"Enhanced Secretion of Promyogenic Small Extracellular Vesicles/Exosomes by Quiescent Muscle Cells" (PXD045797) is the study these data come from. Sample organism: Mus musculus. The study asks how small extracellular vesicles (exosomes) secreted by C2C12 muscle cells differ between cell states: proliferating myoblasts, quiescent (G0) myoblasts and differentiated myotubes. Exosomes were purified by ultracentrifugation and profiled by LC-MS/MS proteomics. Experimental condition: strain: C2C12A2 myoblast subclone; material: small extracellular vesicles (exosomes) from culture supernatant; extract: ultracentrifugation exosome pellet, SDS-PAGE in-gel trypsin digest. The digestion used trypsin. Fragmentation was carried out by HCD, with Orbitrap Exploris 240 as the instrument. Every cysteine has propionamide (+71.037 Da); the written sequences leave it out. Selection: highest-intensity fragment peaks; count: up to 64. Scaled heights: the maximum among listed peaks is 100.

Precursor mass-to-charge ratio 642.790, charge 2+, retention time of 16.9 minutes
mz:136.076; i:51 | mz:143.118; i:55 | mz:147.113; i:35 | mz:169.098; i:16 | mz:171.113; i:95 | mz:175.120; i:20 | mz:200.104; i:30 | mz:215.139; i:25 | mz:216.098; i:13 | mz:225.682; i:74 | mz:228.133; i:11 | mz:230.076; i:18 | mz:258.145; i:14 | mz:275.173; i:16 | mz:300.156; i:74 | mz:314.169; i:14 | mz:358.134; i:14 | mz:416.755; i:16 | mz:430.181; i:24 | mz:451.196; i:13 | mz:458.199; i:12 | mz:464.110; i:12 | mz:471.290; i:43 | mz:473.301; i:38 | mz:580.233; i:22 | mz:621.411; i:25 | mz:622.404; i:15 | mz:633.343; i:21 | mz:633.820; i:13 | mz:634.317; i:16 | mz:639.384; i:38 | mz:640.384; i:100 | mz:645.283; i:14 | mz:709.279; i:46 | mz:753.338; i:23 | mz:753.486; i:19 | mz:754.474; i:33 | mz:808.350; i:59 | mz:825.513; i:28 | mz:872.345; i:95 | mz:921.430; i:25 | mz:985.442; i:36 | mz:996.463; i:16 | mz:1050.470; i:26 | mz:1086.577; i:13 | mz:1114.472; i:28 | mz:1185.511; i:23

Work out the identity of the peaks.
175.120 -> y1 +R, 451.196 -> y3 +EM[+15.9949], 580.233 -> y4 +E, 709.279 -> y5 +E, 872.345 -> y6 +Y, 985.442 -> y7 +L, 1114.472 -> y8 +E, 1185.511 -> y9 +A, 171.113 -> b2 +VA, 300.156 -> b3 +E, 645.283 -> y5-CH4SO, 808.350 -> y6-CH4SO, 921.430 -> y7-CH4SO, 1050.470 -> y8-CH4SO, 143.118 -> a2, 314.169 -> internal-AEL, 136.076 -> immonium Y

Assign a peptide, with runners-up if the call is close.
1. VAELYEEEM[+15.9949]R (high)

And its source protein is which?
Desmin (Des, P31001), residues 150 to 159.

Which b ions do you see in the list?
b2 and b3.

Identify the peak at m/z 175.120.
At m/z 175.120 the ion is y1, which denotes the last residue (R), charge 1+.

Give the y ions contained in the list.
y1, y3, y4, y5, y6, y7, y8 and y9.